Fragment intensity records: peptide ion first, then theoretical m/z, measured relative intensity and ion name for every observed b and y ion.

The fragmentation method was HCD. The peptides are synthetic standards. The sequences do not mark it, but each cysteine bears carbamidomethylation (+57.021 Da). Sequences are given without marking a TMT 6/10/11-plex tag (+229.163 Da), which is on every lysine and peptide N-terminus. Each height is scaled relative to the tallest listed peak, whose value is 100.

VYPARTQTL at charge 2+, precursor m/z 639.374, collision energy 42
132.102  11 y1
233.150  16 y2
329.239  99 b1
361.208  1 y3
408.750  15 b5 2+
459.274  3 b6 2+
492.302  100 b2
523.303  4 b7 2+
573.827  5 b8 2+
589.355  5 b3
618.357  6 y5
660.392  25 b4
689.394  4 y6
786.447  31 y7
917.541  1 b6
949.510  27 y8

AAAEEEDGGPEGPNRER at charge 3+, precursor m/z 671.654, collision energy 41
175.119  36 y1
230.635  2 y3 2+
301.207  22 b1
304.162  9 y2
336.183  5 y5 2+
364.694  60 y6 2+
372.244  26 b2
443.282  33 b3
477.741  10 y8 2+
506.252  6 y9 2+
534.763  100 y10 2+
572.324  44 b4
592.276  8 y11 2+
656.797  5 y12 2+
671.358  3 y5
701.367  33 b5
721.319  5 y13 2+
728.380  9 y6
785.840  1 y14 2+
821.359  3 y15 2+
830.409  10 b6
855.400  3 b15 2+
856.877  4 y16 2+
919.921  4 b16 2+
945.436  22 b7
954.475  1 y8
1002.458  7 b8
1059.479  12 b9
1068.518  5 y10
1285.575  2 b11

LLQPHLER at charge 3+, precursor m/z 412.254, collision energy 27
175.119  20 y1
277.656  19 y4 2+
304.162  16 y2
326.182  83 y5 2+
343.254  40 b1
409.758  22 b5 2+
417.246  80 y3
456.338  94 b2
466.300  4 b6 2+
530.821  7 b7 2+
554.305  52 y4
584.397  86 b3
651.357  100 y5
779.416  3 y6
892.500  2 y7

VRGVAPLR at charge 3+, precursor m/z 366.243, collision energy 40
175.119  100 y1
193.132  6 y3 2+
243.174  10 b2 2+
271.684  9 b3 2+
288.203  12 y2
321.218  14 b4 2+
329.239  11 b1
356.737  29 b5 2+
384.746  2 y7 2+
385.256  27 y3
405.263  5 b6 2+
456.293  16 y4
612.383  12 y6
641.430  2 b4

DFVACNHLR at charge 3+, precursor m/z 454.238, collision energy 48
175.119  23 y1
213.135  3 y3 2+
288.203  14 y2
345.197  100 b1
425.262  5 y3
492.266  48 b2
539.305  4 y4
591.334  12 b3
662.371  2 b4
699.336  2 y5
770.373  2 y6

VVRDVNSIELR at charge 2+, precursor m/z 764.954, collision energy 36
175.119  65 y1
288.203  100 y2
329.239  19 b1
417.246  6 y3
428.307  10 b2
500.293  16 b7 2+
556.835  10 b8 2+
584.408  10 b3
600.838  3 y10 2+
617.362  6 y5
621.356  42 b9 2+
677.898  16 b10 2+
699.435  23 b4
731.405  6 y6
830.473  39 y7
912.546  6 b6
945.500  19 y8
999.578  10 b7
1112.662  6 b8
1241.705  65 b9
1354.789  29 b10

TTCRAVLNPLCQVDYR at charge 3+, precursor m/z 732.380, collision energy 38
175.119  29 y1
331.218  13 b1
338.182  100 y2
374.702  11 b4 2+
410.221  5 b5 2+
432.266  7 b2
453.209  3 y3
459.755  7 b6 2+
516.297  7 b7 2+
552.278  1 y4
573.319  32 b8 2+
592.296  4 b3
621.845  11 b9 2+
678.387  5 b10 2+
680.336  4 y5
748.397  3 b4
802.422  21 y13 2+
819.434  1 b5
840.367  8 y6
918.503  4 b6
929.479  2 b14 2+
953.451  4 y7
1031.587  3 b7
1050.504  11 y8
1145.630  8 b8
1164.547  4 y9
1277.631  3 y10
1376.699  1 y11
1447.736  2 y12

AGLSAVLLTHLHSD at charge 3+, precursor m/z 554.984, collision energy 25
221.077  29 y2
355.167  14 y6 2+
358.136  14 y3
411.709  29 y7 2+
468.251  29 y8 2+
517.785  14 y9 2+
558.345  14 b4
596.866  29 b10 2+
608.279  29 y5
629.382  100 b5
653.408  43 b11 2+
709.326  71 y6
721.938  43 b12 2+
728.450  100 b6
822.410  57 y7
841.534  43 b7
935.495  43 y8

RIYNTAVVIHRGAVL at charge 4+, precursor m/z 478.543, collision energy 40
132.102  23 y1
193.639  3 b1 2+
231.170  2 y2
250.181  1 b2 2+
326.698  3 y6 2+
331.713  4 b3 2+
386.271  3 b1
388.734  16 b4 2+
417.251  12 y12 3+
439.258  55 b5 2+
466.280  6 b10 3+
474.777  100 b6 2+
515.330  9 y5
518.314  10 b11 3+
524.311  64 b7 2+
537.321  13 b12 3+
561.000  11 b13 3+
573.845  20 b8 2+
630.387  5 b9 2+
652.389  32 y6
662.419  2 b3
698.917  3 b10 2+
765.473  12 y7
776.462  3 b4
864.541  5 y8
877.509  5 b5
948.546  14 b6
963.610  1 y9
1047.615  7 b7
1146.683  4 b8

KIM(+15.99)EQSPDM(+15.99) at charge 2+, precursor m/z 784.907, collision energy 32
166.053  22 y1
281.080  19 y2
378.133  83 y3
465.165  25 y4
488.799  12 b4 2+
552.828  42 b5 2+
587.428  25 b1
596.344  75 b6 2+
700.512  17 b2
702.384  100 b8 2+
847.548  6 b3
976.590  14 b4
1104.649  33 b5
1191.681  54 b6

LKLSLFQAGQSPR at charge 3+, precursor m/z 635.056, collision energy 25
175.119  11 y1
272.172  17 y2
343.254  11 b1
350.760  25 b2 2+
359.204  13 y3
372.193  7 y7 2+
407.302  50 b3 2+
445.728  6 y8 2+
450.818  52 b4 2+
487.262  4 y4
507.360  100 b5 2+
544.284  44 y5
580.894  83 b6 2+
615.321  57 y6
644.923  83 b7 2+
680.442  67 b8 2+
708.953  18 b9 2+
743.379  44 y7
772.982  37 b10 2+
780.957  21 y12 2+
816.498  51 b11 2+
865.024  11 b12 2+
890.448  46 y8
1013.712  5 b5
1090.564  15 y10
1160.781  5 b6
1203.648  9 y11

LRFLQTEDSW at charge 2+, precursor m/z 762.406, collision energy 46
205.097  100 y1
292.129  34 y2
343.254  56 b1
444.287  41 b5 2+
494.811  16 b6 2+
499.355  31 b2
559.332  12 b7 2+
616.845  25 b8 2+
646.424  22 b3
759.508  50 b4
887.566  25 b5
1117.657  9 b7
1232.684  22 b8